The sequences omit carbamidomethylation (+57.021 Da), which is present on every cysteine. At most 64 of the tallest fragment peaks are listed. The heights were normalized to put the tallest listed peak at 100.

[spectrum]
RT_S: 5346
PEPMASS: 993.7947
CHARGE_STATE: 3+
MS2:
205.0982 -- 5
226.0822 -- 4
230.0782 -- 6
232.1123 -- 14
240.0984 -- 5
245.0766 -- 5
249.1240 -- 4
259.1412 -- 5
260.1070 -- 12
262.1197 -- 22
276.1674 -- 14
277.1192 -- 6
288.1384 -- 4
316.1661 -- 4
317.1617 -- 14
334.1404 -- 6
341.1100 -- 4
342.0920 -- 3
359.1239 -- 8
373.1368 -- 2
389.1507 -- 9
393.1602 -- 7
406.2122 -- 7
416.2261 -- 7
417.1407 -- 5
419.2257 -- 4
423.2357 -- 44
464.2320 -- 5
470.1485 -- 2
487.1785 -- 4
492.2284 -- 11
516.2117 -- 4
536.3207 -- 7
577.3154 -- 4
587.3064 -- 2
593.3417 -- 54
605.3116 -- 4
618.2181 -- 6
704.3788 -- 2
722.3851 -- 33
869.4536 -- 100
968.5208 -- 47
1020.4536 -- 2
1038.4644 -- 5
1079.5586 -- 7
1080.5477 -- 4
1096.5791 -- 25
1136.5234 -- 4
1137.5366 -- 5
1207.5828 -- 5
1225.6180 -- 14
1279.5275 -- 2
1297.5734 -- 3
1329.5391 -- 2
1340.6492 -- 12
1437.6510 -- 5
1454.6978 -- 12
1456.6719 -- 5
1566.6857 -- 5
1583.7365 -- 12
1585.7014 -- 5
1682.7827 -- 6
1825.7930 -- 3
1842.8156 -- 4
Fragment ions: y2 +TR (276.1674), y3 +F (423.2357), y4 +I (536.3207), y5 +G (593.3417), y6 +E (722.3851), y7 +F (869.4536), y8 +V (968.5208), y9 +Q (1096.5791), y10 +E (1225.6180), y11 +D (1340.6492), y12 +N (1454.6978), y13 +E (1583.7365), b2 +GF (205.0982), b3 +G (262.1197), b4 +M (393.1602), b5 +V (492.2284), b6 +I (605.3116), b10 (1038.4644), b11 +V (1137.5366), b12 +C (1297.5734), y2-NH3 (259.1412), y3-NH3 (406.2122), y6-H2O (704.3788), y9-NH3 (1079.5586), b6-H2O (587.3064), b10-H2O (1020.4536), a5 (464.2320), a6 (577.3154), NN[Deamidated] internal (230.0782), VC-CO internal (232.1123), DE internal (245.0766), FT internal (249.1240), VC internal (260.1070), FE internal (277.1192), GMV internal (288.1384), FEG internal (334.1404), DEQ internal (373.1368), CVE internal (389.1507), NDEQ internal (487.1785)
Possible sequences:
  GFGMVINN[Deamidated]GFVCVENDEQVFEGIFTR, 0.85
  GFGMVIN[Deamidated]NGFVCVENDEQVFEGIFTR, 0.10
Precursor mass error: +1.5 ppm | Intensity explained: 82% | Source protein: Cyclic di-AMP receptor B (darB, O31698) | Position in protein: 106-131 | Taxon: Bacillus subtilis

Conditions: Sample source (organism): Bacillus subtilis subsp. subtilis str. 168. Sample conditions: strain: 168; material: affinity pull-down eluate; extract: SDS-PAGE gel band, in-gel trypsin digest. Digestion enzyme: trypsin. Fragmented using HCD.